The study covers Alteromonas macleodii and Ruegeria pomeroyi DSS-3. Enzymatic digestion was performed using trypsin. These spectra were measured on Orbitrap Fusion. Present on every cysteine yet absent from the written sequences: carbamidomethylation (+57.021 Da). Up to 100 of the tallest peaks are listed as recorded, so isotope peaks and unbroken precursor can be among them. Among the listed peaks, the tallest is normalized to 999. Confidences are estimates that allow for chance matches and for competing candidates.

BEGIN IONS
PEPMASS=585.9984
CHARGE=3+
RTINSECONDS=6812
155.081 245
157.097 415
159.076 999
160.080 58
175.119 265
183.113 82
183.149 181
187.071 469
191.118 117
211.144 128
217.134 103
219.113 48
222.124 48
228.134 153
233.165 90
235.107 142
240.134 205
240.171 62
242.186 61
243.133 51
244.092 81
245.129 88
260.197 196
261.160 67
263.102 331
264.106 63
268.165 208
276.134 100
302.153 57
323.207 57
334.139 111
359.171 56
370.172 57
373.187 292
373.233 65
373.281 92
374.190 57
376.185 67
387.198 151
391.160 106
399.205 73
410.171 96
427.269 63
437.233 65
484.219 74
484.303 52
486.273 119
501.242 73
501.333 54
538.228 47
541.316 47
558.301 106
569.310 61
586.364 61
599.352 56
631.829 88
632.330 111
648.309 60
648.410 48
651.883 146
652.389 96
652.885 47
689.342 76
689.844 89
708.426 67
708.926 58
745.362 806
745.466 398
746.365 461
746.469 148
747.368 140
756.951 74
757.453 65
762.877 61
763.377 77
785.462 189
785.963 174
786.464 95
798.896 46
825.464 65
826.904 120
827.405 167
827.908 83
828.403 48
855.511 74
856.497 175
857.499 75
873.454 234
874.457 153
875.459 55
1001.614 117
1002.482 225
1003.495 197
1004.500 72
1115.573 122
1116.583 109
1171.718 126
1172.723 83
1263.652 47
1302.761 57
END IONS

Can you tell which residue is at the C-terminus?
K, that is, lysine.

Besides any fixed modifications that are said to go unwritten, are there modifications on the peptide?
No modifications to list.

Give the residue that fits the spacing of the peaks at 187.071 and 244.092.
Peak-to-peak difference 57.021; matches glycine (G), residue mass 57.021.

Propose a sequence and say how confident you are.
DAGPLMGLKQPFQILK, near certain

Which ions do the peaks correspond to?
159.08 a2 | 187.07 b2 | 745.47 y6 | 373.19 internal-QPF | 268.17 internal-GPL | 260.20 y2 | 785.46 y14^2 | 856.50 y7-NH3 | 785.96 y14^2 M+1 | 746.47 y6 M+1 | 651.88 y11^2 | 1171.72 y10 | 486.27 internal-PFQI | 1001.61 y8 | 652.39 y11^2 M+1 | 786.46 y14^2 M+2 | 373.28 y3 | 1172.72 y10 M+1 | 244.09 b3 | 857.50 y7-NH3 M+1 | 756.95 y13^2 | 399.21 internal-GPLM | 708.43 y12^2 | 373.23 y6^2 | 757.45 y13^2 M+1 | 427.27 internal-GLKQ | 242.19 y2-H2O | 160.08 a2 M+1 | 708.93 y12^2 M+1 | 374.19 internal-QPF M+1 | 1302.76 y11 | 302.15 internal-LMG | 599.35 internal-PFQIL | 648.41 y5 | 652.89 y11^2 M+2
Probably mixed in: VGAFDFLEKPFNPDR, charge 3, m/z 584.63; its peaks: 157.10 b2 | 175.12 y1 | 228.13 b3 | 387.20 y3 | 501.24 y4 | 648.31 y5 | 745.36 y6 | 873.45 y7